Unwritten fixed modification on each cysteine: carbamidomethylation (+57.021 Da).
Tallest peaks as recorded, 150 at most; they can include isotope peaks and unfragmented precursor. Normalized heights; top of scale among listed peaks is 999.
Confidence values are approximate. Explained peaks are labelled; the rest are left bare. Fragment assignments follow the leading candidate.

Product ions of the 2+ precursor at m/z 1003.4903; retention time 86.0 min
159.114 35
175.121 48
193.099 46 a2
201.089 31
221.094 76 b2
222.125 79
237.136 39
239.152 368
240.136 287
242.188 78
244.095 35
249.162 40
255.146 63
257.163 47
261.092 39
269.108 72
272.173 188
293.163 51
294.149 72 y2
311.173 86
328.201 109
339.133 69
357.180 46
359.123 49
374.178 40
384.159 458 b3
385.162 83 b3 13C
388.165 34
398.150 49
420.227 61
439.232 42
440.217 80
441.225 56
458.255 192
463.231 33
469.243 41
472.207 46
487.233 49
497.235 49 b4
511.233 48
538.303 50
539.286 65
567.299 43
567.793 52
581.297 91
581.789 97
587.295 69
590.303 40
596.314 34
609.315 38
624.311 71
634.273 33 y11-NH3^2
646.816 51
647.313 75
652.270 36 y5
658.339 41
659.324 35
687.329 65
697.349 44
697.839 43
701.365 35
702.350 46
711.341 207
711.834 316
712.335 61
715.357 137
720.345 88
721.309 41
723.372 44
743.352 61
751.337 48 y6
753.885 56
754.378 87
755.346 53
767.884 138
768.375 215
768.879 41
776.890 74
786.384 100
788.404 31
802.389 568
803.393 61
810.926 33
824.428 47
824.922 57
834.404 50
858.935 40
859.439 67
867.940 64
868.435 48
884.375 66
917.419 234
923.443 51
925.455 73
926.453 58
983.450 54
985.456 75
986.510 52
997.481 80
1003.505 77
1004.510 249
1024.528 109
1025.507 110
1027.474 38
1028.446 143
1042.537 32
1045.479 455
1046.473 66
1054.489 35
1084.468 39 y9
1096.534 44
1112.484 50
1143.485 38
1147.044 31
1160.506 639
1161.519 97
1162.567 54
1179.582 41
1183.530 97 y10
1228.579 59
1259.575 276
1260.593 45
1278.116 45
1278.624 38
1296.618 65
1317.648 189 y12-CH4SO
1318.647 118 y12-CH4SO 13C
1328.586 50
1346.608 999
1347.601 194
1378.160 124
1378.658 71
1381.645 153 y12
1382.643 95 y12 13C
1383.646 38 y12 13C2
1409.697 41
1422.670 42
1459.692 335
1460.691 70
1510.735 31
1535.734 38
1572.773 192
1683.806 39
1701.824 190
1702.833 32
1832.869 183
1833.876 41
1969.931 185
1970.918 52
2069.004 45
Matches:
1) GYYIKPTVFADVQDDM[+15.9949]K - 90%
Modified residues: oxidation on M16
Molecular formula: C91H136N20O29S
Error: +7.9 ppm
Bond coverage: 9 of 16
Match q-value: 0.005
From protein: Mitochondrial aldehyde dehydrogenase (692889, Q2F5Y9)
Observed mass: 2004.966 Da
Looks chimeric with: QKAEVYSHVHMELISVDQDSGAEWPR (3+), giving y1 at 175.12, b2 at 257.16, y2 at 272.17, b3 at 328.20, y3 at 458.26, y4 at 587.30, y5 at 658.34, y6 at 715.36, y7 at 802.39, y8 at 917.42, b9 at 1042.54, y9 at 1045.48, y10 at 1160.51, y11 at 1259.58, y12 at 1346.61, y13 at 1459.69, y14 at 1572.77, y15 at 1701.82, y16 at 1832.87, y17 at 1969.93

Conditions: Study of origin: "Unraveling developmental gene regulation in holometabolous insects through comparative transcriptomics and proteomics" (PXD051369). The sample material stems from Bombyx mori. Conditions of this sample: material: whole animal; time: egg, freshly laid (white); stage: egg. The proteins were cleaved with trypsin. Mass spectrometer: Orbitrap Exploris 480. Fragmentation method: HCD.